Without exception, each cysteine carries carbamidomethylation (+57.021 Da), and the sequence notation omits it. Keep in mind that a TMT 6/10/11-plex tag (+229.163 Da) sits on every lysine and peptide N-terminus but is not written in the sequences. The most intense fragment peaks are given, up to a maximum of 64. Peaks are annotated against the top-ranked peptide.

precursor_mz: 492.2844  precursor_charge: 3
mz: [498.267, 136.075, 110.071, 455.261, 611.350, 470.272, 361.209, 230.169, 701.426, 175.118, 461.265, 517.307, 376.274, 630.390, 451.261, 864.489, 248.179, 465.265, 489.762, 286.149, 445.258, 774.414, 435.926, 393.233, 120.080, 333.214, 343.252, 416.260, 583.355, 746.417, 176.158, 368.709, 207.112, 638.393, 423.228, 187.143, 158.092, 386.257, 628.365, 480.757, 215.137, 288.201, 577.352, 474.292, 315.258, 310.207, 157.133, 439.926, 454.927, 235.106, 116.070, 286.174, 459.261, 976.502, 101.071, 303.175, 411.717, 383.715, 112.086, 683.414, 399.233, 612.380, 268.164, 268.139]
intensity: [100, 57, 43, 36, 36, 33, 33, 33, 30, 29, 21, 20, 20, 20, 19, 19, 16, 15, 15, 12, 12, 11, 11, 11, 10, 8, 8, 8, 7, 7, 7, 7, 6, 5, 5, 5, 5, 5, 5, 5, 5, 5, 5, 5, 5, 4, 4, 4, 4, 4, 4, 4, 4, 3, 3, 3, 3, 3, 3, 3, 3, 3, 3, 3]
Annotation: 175.118 y1 +R | 303.175 y2 +Q | 416.260 y3 +L | 517.307 y4 +T | 630.390 y5 +L | 701.426 y6 +A | 864.489 y7 +Y | 361.209 b1 +M | 498.267 b2 +H | 611.350 b3 +L | 774.414 b4 +Y | 423.228 b5^2 +A | 158.092 y1-NH3 | 286.149 y2-NH3 | 399.233 y3-NH3 | 612.380 y5-H2O | 683.414 y6-H2O | 333.214 a1 | 470.272 a2 | 583.355 a3 | 746.417 a4 | 187.143 internal LT-CO | 207.112 internal YA-CO | 215.137 internal LT | 235.106 internal YA | 268.164 internal ALT-H2O | 286.174 internal ALT | 101.071 immonium Q | 110.071 immonium H | 112.086 immonium R-NH3 | 136.075 immonium Y | 230.169 intact tag
First choice: MHLYALTLQR 0.99
Modified residues: only the fixed ones; Calculated monoisotopic mass: 1473.8329 Da; Precursor error: -1.0 ppm; Share of listed intensity explained: 66%; Taxon: Nematostella vectensis; Neutral mass: 1473.831 Da

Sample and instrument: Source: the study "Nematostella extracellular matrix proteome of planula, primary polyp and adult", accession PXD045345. The biological source of the sample is Nematostella vectensis. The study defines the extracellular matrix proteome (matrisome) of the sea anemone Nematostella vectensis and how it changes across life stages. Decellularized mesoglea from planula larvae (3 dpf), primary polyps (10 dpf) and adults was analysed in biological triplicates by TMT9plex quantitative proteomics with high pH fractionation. Recorded for this sample: material: decellularized mesoglea (extracellular matrix). The proteins underwent trypsin digestion. Tandem mass spectra were obtained on Q Exactive.